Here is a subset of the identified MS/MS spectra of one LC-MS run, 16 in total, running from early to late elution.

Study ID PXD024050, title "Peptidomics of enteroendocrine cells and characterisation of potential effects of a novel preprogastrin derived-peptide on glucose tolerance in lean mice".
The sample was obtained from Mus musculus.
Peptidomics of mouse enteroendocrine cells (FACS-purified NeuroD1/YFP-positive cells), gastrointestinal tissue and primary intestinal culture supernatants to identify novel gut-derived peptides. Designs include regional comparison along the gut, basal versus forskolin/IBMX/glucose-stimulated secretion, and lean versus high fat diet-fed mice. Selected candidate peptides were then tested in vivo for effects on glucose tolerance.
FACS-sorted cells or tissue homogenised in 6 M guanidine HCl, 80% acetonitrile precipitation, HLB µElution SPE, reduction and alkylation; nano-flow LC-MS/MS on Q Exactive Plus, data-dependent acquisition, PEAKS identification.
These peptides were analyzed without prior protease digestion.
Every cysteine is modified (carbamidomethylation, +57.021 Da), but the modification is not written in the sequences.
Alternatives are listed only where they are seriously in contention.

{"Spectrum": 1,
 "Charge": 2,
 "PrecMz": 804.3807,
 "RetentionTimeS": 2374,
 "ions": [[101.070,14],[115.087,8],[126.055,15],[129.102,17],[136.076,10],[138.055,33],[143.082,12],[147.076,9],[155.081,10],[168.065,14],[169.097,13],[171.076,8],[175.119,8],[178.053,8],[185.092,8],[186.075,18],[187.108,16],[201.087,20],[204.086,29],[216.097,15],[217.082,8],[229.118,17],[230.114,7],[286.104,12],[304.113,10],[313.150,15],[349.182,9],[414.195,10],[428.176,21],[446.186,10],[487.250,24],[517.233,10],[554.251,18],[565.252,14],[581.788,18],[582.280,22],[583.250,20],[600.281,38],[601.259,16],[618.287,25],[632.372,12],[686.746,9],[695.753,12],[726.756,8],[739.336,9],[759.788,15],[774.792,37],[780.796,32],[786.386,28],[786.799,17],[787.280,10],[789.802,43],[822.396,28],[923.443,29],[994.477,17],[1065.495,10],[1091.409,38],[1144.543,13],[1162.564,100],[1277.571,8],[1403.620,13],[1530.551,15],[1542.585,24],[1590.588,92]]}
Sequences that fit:
- AATSDPAATGTVTDSSR: 0.98
Intensity explained: 27%; Neutral mass: 1606.747 Da
What each peak is: a2 = 115.087; b2 = 143.082; y1 = 175.119; internal ATG = 230.114; internal TSD-H2O = 286.104; internal TSD = 304.113; b4-H2O = 313.150; y3 = 349.182; b5-H2O = 428.176; b5 = 446.186; y5 = 565.252; y12²⁺ = 581.788; y8 = 822.396; y9 = 923.443; y10 = 994.477; b13 = 1144.543; y12 = 1162.564

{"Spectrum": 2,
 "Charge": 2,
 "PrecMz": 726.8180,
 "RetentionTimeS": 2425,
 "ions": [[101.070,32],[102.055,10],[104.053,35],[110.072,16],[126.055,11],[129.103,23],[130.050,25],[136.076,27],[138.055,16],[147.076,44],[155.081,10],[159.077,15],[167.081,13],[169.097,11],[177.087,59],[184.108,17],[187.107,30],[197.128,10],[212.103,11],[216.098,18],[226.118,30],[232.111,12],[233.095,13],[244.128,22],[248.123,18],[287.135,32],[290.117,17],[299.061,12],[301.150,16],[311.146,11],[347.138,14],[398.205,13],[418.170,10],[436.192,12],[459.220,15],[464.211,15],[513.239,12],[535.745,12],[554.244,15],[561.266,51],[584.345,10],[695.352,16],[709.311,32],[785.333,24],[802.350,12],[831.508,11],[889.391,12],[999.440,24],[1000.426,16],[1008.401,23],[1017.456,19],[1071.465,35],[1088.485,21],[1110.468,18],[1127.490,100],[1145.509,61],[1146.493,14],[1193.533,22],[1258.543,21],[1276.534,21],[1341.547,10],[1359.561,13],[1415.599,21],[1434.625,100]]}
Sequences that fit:
- QMGSNRGASQAGMTG: 0.99
Intensity explained: 48%; Neutral mass: 1451.621 Da
What each peak is: a1 = 101.070; immonium M = 104.053; y2-H2O = 159.077; y2 = 177.087; internal SQ = 216.098; a2 = 232.111; internal MT = 233.095; internal ASQ = 287.135; y3-H2O = 290.117; y4-H2O = 347.138; y5-H2O = 418.170; y5 = 436.192; y10-H2O²⁺ = 459.220; b11-H2O²⁺ = 535.745; b8-NH3 = 785.333; b8 = 802.350; b9 = 889.391; b10-H2O = 999.440; b10-NH3 = 1000.426; b10 = 1017.456; b11-NH3 = 1071.465; b11 = 1088.485; b12-H2O = 1127.490; b12 = 1145.509; y13 = 1193.533; b13-H2O = 1258.543; b13 = 1276.534

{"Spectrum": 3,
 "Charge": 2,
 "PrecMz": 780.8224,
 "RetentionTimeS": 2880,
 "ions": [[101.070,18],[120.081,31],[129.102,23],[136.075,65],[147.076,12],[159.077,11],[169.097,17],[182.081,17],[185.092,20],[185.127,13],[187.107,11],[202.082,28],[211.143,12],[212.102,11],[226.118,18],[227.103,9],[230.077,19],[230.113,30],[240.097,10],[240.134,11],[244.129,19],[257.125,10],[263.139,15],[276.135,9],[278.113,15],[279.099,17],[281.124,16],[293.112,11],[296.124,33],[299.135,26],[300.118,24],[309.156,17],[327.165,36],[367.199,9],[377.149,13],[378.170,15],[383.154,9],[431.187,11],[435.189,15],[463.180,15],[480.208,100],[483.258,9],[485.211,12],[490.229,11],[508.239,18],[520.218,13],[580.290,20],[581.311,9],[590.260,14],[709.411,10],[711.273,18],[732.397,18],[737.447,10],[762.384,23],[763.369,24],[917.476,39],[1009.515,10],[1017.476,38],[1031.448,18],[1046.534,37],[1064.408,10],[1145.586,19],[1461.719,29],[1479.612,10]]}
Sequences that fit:
- NDFGNYNQQPSNY: 0.99
Intensity explained: 39%; Neutral mass: 1559.630 Da
What each peak is: immonium Q = 101.070; immonium F = 120.081; immonium Y = 136.075; y1 = 182.081; a2 = 202.082; b2 = 230.077; y2-H2O = 278.113; y2-NH3 = 279.099; internal PSN-H2O = 281.124; y2 = 296.124; internal PSN = 299.135; b3 = 377.149; y3 = 383.154; y4-NH3 = 463.180; y4 = 480.208; internal NYNQ = 520.218; y5-H2O = 590.260; b6 = 711.273; b9-NH3 = 1064.408

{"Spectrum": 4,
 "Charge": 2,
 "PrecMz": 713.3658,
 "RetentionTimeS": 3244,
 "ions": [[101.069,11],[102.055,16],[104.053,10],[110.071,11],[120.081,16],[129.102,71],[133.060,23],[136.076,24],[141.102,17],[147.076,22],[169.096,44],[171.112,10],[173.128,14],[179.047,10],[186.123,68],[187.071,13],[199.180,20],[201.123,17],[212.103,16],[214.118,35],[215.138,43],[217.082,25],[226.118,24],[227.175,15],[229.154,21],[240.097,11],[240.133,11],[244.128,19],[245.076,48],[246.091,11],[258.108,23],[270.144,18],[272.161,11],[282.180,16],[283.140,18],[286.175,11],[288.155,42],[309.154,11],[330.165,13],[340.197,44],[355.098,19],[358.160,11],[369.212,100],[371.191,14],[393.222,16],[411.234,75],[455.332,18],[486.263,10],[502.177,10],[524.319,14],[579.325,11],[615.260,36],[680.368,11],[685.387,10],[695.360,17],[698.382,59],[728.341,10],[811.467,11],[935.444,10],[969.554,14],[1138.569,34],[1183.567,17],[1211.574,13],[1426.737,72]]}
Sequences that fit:
- DEIDAALPNKAPAT: 0.90
Intensity explained: 35%; Neutral mass: 1424.717 Da
What each peak is: y1-H2O = 102.055; a2 = 217.082; internal APA = 240.133; b2 = 245.076; internal DAA = 258.108; y3-H2O = 270.144; internal ALP = 282.180; y3 = 288.155; a3 = 330.165; internal PNK = 340.197; b3 = 358.160; internal IDAA = 371.191; internal PNKA = 411.234; internal PNKAPA = 579.325; b6 = 615.260; y7-H2O = 680.368; y7 = 698.382; b7 = 728.341; y8 = 811.467; b11 = 1138.569

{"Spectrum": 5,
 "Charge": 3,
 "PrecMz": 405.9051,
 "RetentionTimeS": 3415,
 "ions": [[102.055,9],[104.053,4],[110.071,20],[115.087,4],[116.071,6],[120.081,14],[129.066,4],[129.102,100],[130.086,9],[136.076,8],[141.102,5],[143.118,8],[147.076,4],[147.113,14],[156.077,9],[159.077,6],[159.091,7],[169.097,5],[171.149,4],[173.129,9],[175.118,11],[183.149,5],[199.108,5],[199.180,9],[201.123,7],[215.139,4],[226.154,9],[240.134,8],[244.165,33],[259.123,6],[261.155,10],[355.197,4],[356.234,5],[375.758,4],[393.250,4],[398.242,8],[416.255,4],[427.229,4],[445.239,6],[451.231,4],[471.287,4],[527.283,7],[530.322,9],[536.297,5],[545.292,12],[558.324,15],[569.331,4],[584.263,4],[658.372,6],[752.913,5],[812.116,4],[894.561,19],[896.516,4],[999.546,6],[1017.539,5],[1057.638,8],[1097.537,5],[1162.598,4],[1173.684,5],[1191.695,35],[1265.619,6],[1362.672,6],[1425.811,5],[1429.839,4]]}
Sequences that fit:
- ASKSAILEATPK: 0.99
Intensity explained: 43%; Neutral mass: 1214.693 Da
What each peak is: immonium E = 102.055; y1-H2O = 129.102; y1-NH3 = 130.086; y1 = 147.113; b2 = 159.077; y2-H2O = 226.154; y2 = 244.165; y4-H2O = 398.242; y4 = 416.255; b5-H2O = 427.229; b5 = 445.239; y5-H2O = 527.283; y5 = 545.292; b6 = 558.324; y6 = 658.372; y10 = 1057.638

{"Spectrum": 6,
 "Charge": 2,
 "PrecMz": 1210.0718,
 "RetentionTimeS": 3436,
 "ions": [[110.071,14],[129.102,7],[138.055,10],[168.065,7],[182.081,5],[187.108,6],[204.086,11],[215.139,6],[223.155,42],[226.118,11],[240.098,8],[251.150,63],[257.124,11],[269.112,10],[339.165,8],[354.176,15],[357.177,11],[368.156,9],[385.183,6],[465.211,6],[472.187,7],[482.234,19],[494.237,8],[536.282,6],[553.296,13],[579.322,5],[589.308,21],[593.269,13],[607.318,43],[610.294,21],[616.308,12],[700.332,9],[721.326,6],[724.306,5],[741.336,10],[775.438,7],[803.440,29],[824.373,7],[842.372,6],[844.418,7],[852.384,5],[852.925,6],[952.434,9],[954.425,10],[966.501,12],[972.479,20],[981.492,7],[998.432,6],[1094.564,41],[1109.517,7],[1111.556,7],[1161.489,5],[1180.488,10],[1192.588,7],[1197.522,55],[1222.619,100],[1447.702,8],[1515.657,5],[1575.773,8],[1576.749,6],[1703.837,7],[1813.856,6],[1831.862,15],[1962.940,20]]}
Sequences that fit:
- HIPTSAPVYQQPQQQQMTSSY: 0.99
Intensity explained: 69%; Neutral mass: 2418.129 Da
What each peak is: immonium H = 110.071; y1 = 182.081; a2 = 223.155; internal QP = 226.118; b2 = 251.150; internal QQ = 257.124; y2 = 269.112; internal QQP = 354.176; internal PTSA = 357.177; internal QQQ = 385.183; internal QQPQ = 482.234; b5 = 536.282; internal PTSAPV = 553.296; a6 = 579.322; b6-H2O = 589.308; b6 = 607.318; internal PQQQQ = 610.294; internal PVYQQ = 616.308; internal PQQQQM = 741.336; b8 = 803.440; b9 = 966.501; b10 = 1094.564; y10-NH3 = 1180.488; y10 = 1197.522; b11 = 1222.619; b14 = 1575.773; b15 = 1703.837; b17 = 1962.940

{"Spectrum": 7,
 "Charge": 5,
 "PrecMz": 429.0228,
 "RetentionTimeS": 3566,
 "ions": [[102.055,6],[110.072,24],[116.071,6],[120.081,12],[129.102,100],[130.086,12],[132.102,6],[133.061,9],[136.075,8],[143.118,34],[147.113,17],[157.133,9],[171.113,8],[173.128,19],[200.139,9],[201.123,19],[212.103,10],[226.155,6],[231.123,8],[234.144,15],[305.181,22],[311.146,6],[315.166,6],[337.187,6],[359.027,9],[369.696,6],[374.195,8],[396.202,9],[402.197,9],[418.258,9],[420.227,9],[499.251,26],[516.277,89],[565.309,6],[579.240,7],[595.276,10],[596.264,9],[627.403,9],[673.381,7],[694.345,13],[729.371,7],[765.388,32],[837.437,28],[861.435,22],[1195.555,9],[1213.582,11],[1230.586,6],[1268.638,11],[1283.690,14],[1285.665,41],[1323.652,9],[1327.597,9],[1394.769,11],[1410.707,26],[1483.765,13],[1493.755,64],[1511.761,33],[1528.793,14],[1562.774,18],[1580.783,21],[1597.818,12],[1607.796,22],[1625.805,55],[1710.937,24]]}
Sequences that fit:
- GIKHEEAPGHRPTTNPNASK: 0.99
Intensity explained: 57%; Neutral mass: 2140.078 Da
What each peak is: immonium E = 102.055; immonium H = 110.072; y1-H2O = 129.102; y1-NH3 = 130.086; a2 = 143.118; y1 = 147.113; b2 = 171.113; internal NP = 212.103; y2 = 234.144; y3 = 305.181; b7-H2O²⁺ = 374.195; y4-NH3 = 402.197; b4-H2O = 418.258; y5-NH3 = 499.251; y5 = 516.277; b5 = 565.309; b6 = 694.345; b7 = 765.388; a14 = 1483.765; b14-H2O = 1493.755; b14 = 1511.761; a15 = 1597.818; b15-H2O = 1607.796; b15 = 1625.805

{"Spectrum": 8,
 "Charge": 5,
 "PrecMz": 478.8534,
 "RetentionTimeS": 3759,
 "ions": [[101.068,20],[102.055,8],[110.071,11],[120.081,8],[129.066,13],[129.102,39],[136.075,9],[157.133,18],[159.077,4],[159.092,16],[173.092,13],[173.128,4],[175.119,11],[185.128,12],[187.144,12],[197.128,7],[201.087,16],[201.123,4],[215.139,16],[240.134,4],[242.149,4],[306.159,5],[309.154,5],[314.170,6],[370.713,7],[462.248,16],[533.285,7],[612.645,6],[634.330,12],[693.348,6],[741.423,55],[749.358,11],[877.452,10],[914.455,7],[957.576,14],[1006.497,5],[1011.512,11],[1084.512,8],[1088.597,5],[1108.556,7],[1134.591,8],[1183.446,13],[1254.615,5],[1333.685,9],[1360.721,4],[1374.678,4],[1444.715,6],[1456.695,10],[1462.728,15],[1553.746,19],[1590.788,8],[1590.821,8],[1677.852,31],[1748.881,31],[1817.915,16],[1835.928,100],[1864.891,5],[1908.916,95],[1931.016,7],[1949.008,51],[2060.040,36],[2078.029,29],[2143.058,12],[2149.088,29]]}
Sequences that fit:
- GALAEISASKEAQKEKDTAGVMR: 0.99
Intensity explained: 54%; Neutral mass: 2389.231 Da
What each peak is: immonium E = 102.055; b2 = 129.066; internal AL-CO = 157.133; internal SA = 159.077; internal TA = 173.092; internal IS-CO = 173.128; y1 = 175.119; internal AL = 185.128; internal AE = 201.087; internal IS = 201.123; b3 = 242.149; y2 = 306.159; y6-NH3²⁺ = 309.154; internal LAE = 314.170; y4 = 462.248; y5 = 533.285; y17³⁺ = 612.645; y6 = 634.330; y19³⁺ = 693.348; y7 = 749.358; y8 = 877.452; y9 = 1006.497; b22²⁺ = 1108.556; y10 = 1134.591; y12 = 1333.685; y13-H2O = 1444.715; y13 = 1462.728; y14 = 1590.821; y15 = 1677.852; y16 = 1748.881; y17-H2O = 1817.915; y17 = 1835.928; y18 = 1949.008; y19-H2O = 2060.040; y20 = 2149.088

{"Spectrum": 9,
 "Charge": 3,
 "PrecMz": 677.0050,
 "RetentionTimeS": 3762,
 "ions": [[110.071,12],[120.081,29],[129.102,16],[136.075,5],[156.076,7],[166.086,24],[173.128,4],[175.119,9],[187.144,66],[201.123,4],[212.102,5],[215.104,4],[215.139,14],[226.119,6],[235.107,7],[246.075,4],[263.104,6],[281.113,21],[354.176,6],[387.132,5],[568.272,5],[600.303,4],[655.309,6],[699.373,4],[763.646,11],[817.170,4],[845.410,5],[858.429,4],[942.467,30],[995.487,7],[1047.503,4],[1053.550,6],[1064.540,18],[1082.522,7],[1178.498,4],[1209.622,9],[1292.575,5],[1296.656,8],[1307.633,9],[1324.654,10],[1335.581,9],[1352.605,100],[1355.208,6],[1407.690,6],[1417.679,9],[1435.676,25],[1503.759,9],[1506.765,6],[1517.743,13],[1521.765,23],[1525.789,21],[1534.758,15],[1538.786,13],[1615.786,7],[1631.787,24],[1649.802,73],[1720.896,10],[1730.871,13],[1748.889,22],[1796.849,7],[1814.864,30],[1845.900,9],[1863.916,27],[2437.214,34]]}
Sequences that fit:
- TISEEERKVHSPQQVDF: 0.99
Intensity explained: 40%; Neutral mass: 2027.993 Da
What each peak is: immonium H = 110.071; immonium F = 120.081; y1 = 166.086; internal IS-CO = 173.128; a2 = 187.144; internal IS = 201.123; internal VD = 215.104; b2 = 215.139; internal PQ = 226.119; y2-H2O = 263.104; y2 = 281.113; internal PQQ = 354.176; internal PQQVD = 568.272; b10 = 1209.622; b11 = 1296.656; b13-H2O = 1503.759; b13 = 1521.765; a15 = 1720.896; b15-H2O = 1730.871; b15 = 1748.889; y15-H2O = 1796.849; y15 = 1814.864; b16-H2O = 1845.900; b16 = 1863.916

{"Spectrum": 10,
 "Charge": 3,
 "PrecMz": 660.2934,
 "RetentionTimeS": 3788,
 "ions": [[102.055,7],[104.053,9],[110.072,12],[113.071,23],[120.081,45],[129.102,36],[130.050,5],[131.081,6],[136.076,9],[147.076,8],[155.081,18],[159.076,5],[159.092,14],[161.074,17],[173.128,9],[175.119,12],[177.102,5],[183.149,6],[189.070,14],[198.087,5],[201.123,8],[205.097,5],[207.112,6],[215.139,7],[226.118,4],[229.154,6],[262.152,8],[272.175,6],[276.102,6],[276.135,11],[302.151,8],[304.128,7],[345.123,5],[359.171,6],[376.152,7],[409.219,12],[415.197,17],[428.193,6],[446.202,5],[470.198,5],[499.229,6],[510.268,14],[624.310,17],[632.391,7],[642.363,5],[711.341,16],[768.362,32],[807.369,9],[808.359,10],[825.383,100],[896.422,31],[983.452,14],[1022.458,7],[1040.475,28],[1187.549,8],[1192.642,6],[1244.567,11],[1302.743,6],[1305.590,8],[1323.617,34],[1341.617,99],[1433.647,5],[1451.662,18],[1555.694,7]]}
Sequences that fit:
- GMSSFQPGFGSAGGSNTFSR: 0.99
Intensity explained: 72%; Neutral mass: 1977.858 Da
What each peak is: immonium M = 104.053; immonium F = 120.081; internal SA-CO = 131.081; internal PG = 155.081; internal SA = 159.076; a2 = 161.074; y1 = 175.119; internal GF-CO = 177.102; b2 = 189.070; internal GF = 205.097; internal QP = 226.118; y2 = 262.152; b3 = 276.102; internal FQ = 276.135; internal PGF = 302.151; b4-H2O = 345.123; internal PGFG = 359.171; y3 = 409.219; internal PGFGS = 446.202; y4 = 510.268; y5 = 624.310; y6 = 711.341; y7 = 768.362; y8-H2O = 807.369; y8-NH3 = 808.359; y8 = 825.383; y9 = 896.422; y10 = 983.452; y11-H2O = 1022.458; y11 = 1040.475; y12 = 1187.549; y13 = 1244.567; y14-H2O = 1323.617; y14 = 1341.617; y15-H2O = 1451.662

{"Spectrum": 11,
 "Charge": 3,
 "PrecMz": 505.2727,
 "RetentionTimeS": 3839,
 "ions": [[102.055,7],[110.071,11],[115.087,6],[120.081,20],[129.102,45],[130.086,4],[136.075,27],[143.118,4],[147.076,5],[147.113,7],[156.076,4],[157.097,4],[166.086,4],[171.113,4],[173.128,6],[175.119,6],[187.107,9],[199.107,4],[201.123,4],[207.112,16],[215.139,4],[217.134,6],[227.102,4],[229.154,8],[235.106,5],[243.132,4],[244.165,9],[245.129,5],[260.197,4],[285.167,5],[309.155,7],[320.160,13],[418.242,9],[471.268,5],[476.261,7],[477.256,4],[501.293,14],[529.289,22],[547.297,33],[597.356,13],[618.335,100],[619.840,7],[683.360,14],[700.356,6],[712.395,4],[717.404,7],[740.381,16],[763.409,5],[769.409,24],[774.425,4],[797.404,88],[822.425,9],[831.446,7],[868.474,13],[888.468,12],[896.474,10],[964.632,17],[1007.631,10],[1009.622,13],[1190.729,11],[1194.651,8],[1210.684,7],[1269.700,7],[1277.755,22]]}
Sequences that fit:
- GARPFPGGGVAARPGF: 0.99
Intensity explained: 61%; Neutral mass: 1512.796 Da
What each peak is: immonium F = 120.081; internal GV-CO = 129.102; internal VA-CO = 143.118; internal GV = 157.097; y1 = 166.086; internal VA = 171.113; internal PF-CO = 217.134; internal PF = 245.129; b3 = 285.167; y3 = 320.160; y4 = 476.261; a5 = 501.293; b5 = 529.289; y5 = 547.297; y6 = 618.335; b7 = 683.360; y7 = 717.404; b8 = 740.381; a9 = 769.409; y8 = 774.425; b9 = 797.404; y9 = 831.446; a10 = 868.474; y10 = 888.468; b10 = 896.474; b13 = 1194.651

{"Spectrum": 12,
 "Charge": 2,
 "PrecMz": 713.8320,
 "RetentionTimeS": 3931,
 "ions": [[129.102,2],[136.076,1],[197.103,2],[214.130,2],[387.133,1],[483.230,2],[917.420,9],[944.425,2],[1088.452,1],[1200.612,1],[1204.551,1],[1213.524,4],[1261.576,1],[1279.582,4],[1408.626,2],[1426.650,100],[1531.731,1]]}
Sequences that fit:
- GRPGDRYDGMVGF: 0.90
Intensity explained: 91%; Neutral mass: 1425.649 Da
What each peak is: immonium Y = 136.076; b2-NH3 = 197.103; b2 = 214.130; b5 = 483.230; b8 = 917.420; y8 = 944.425; b10-NH3 = 1088.452; b11 = 1204.551; y11 = 1213.524; b12 = 1261.576; prec = 1426.650

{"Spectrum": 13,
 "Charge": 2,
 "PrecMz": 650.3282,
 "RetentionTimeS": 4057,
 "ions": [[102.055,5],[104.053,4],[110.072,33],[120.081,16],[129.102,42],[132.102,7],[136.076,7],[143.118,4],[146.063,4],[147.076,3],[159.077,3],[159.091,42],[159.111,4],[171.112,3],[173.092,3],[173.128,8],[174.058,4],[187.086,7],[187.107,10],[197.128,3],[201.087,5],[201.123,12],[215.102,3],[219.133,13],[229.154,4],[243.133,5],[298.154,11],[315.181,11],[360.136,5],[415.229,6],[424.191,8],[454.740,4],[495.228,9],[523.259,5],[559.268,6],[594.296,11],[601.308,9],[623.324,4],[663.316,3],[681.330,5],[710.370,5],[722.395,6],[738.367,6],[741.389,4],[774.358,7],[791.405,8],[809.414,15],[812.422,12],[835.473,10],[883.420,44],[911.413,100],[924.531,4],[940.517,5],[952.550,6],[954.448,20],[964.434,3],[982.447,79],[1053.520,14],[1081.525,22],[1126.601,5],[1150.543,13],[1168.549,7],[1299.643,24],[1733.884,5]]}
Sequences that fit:
- [Acetyl]-MWKASAGHAVSI: 0.99
Intensity explained: 65%; Neutral mass: 1298.642 Da
What each peak is: immonium M = 104.053; immonium H = 110.072; y1 = 132.102; internal AV-CO = 143.118; a1 = 146.063; internal AS = 159.077; immonium W = 159.091; internal VS-CO = 159.111; internal AV = 171.112; b1 = 174.058; internal VS = 187.107; y2-H2O = 201.123; y2 = 219.133; internal WK = 315.181; b2 = 360.136; b4 = 559.268; y8 = 741.389; b7 = 774.358; y9 = 812.422; a8 = 883.420; b8 = 911.413; y10 = 940.517; b9-H2O = 964.434; b9 = 982.447; a10 = 1053.520; b10 = 1081.525; y11 = 1126.601; b11-H2O = 1150.543; b11 = 1168.549; prec = 1299.643

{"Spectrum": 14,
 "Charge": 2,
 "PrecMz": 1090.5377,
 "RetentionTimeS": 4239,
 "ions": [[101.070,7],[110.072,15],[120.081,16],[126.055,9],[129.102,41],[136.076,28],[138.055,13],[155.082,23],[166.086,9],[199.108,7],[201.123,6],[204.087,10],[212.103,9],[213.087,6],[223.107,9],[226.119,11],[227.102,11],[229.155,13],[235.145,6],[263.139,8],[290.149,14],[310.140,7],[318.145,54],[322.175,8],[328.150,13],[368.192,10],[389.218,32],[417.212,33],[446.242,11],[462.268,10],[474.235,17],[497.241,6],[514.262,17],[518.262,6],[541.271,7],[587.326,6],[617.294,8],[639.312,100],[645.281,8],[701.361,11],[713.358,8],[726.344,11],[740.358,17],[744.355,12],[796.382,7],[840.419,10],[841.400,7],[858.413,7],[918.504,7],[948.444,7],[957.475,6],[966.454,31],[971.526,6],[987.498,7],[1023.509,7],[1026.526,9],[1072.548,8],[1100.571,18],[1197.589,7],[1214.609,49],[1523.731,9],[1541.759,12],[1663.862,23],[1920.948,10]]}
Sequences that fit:
- [Acetyl]-SKQQPTQFINPETPGYVGF: 0.99
Intensity explained: 56%; Neutral mass: 2179.061 Da
What each peak is: immonium Q = 101.070; immonium F = 120.081; immonium Y = 136.076; y1 = 166.086; y2 = 223.107; internal PET-H2O = 310.140; internal PGY = 318.145; y3 = 322.175; internal PET = 328.150; b3-H2O = 368.192; internal QFI = 389.218; internal PGYV = 417.212; internal PTQF = 474.235; b4 = 514.262; y6 = 639.312; internal PTQFIN = 701.361; y7 = 740.358; b7 = 840.419; y9-H2O = 948.444; y9 = 966.454; b9 = 1100.571; b10-NH3 = 1197.589; b10 = 1214.609; b13 = 1541.759

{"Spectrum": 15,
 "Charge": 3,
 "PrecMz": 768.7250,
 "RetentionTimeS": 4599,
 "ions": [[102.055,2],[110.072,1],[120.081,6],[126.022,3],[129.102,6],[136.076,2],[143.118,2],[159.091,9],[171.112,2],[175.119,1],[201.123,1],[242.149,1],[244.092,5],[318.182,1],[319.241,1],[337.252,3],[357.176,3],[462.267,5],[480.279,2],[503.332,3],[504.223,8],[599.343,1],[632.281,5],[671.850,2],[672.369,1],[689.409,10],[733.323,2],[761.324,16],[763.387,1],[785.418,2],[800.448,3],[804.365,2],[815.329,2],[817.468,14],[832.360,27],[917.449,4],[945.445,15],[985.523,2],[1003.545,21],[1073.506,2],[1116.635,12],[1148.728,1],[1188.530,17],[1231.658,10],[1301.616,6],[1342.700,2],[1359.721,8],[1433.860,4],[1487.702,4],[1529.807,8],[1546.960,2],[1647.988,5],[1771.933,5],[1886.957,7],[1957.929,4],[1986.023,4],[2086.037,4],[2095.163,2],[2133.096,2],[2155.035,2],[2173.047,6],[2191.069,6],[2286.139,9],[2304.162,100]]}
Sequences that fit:
- RMTDQEAIQDLWQWRKSL: 0.99
Intensity explained: 77%; Neutral mass: 2303.153 Da
What each peak is: immonium E = 102.055; immonium W = 159.091; y2-H2O = 201.123; internal IQ = 242.149; internal DQ = 244.092; internal IQD = 357.176; y4 = 503.332; b4 = 504.223; internal QWRK = 599.343; b5 = 632.281; y10-NH3²⁺ = 671.850; y5 = 689.409; b6 = 761.324; y6-NH3 = 800.448; a7 = 804.365; b7-NH3 = 815.329; y6 = 817.468; b7 = 832.360; a8 = 917.449; b8 = 945.445; y7 = 1003.545; b9 = 1073.506; y8 = 1116.635; b10 = 1188.530; y9 = 1231.658; b11 = 1301.616; y10-NH3 = 1342.700; y10 = 1359.721; b12 = 1487.702; b15 = 1957.929; b16 = 2086.037; b17-H2O = 2155.035; b17 = 2173.047; prec = 2304.162

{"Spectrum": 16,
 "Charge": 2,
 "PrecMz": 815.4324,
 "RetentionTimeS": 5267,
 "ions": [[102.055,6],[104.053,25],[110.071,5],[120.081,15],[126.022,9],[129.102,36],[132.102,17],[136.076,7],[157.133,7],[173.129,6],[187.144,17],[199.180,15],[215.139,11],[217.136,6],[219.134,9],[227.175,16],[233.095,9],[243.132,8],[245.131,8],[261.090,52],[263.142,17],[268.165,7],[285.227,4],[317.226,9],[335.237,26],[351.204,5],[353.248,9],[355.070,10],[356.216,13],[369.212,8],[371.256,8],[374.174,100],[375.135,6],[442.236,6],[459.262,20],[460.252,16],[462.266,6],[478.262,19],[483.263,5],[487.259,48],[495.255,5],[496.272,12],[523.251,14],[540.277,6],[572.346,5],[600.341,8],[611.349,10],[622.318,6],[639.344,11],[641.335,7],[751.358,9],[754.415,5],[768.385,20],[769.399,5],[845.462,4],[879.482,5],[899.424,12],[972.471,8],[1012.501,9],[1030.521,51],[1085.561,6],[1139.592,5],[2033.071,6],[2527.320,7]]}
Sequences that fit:
- MELIIPGITNGVEML: 0.99
Intensity explained: 48%; Neutral mass: 1628.850 Da
What each peak is: immonium E = 102.055; immonium M = 104.053; y1 = 132.102; a2 = 233.095; y2-H2O = 245.131; b2 = 261.090; y2 = 263.142; internal IPG = 268.165; internal ELI = 356.216; internal PGIT = 369.212; b3 = 374.174; a4 = 459.262; b4 = 487.259; internal PGITNG = 540.277; a5 = 572.346; b5 = 600.341; b7 = 754.415; y10-H2O = 1012.501; y10 = 1030.521